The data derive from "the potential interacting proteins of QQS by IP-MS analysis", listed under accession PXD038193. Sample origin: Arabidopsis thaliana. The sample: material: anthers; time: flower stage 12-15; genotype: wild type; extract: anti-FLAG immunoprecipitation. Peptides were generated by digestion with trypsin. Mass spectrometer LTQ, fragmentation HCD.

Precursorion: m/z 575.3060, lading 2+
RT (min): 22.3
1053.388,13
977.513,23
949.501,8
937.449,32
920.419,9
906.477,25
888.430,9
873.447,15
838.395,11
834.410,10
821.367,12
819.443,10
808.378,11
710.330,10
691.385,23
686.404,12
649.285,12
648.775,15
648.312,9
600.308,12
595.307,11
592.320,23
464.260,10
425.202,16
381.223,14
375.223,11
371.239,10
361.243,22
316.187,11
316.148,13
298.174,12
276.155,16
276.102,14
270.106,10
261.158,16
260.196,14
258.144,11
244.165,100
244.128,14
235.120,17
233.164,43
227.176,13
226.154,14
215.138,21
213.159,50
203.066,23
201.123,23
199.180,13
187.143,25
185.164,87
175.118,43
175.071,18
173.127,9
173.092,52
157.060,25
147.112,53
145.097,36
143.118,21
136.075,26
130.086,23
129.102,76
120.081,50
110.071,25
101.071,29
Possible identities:
#1 TAASQVQAAFR, high, 98%
Formula: C49H80N16O16
Precursor mass error: +3.2 ppm
Matched intensity: 23%
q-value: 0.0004
Neutral mass: 1148.597 Da
Assignments:
1053.388,13 = n/a
977.513,23 = y9
949.501,8 = n/a
937.449,32 = n/a
920.419,9 = n/a
906.477,25 = y8
888.430,9 = n/a
873.447,15 = n/a
838.395,11 = n/a
834.410,10 = n/a
821.367,12 = n/a
819.443,10 = y7
808.378,11 = n/a
710.330,10 = n/a
691.385,23 = y6
686.404,12 = n/a
649.285,12 = n/a
648.775,15 = n/a
648.312,9 = n/a
600.308,12 = n/a
595.307,11 = n/a
592.320,23 = y5
464.260,10 = y4
425.202,16 = n/a
381.223,14 = n/a
375.223,11 = n/a
371.239,10 = n/a
361.243,22 = n/a
316.187,11 = n/a
316.148,13 = n/a
298.174,12 = n/a
276.155,16 = n/a
276.102,14 = n/a
270.106,10 = n/a
261.158,16 = n/a
260.196,14 = n/a
258.144,11 = n/a
244.165,100 = n/a
244.128,14 = b3
235.120,17 = n/a
233.164,43 = n/a
227.176,13 = n/a
226.154,14 = n/a
215.138,21 = n/a
213.159,50 = n/a
203.066,23 = n/a
201.123,23 = n/a
199.180,13 = n/a
187.143,25 = n/a
185.164,87 = n/a
175.118,43 = y1
175.071,18 = n/a
173.127,9 = n/a
173.092,52 = b2
157.060,25 = n/a
147.112,53 = n/a
145.097,36 = a2
143.118,21 = n/a
136.075,26 = n/a
130.086,23 = n/a
129.102,76 = n/a
120.081,50 = imm. F
110.071,25 = n/a
101.071,29 = imm. Q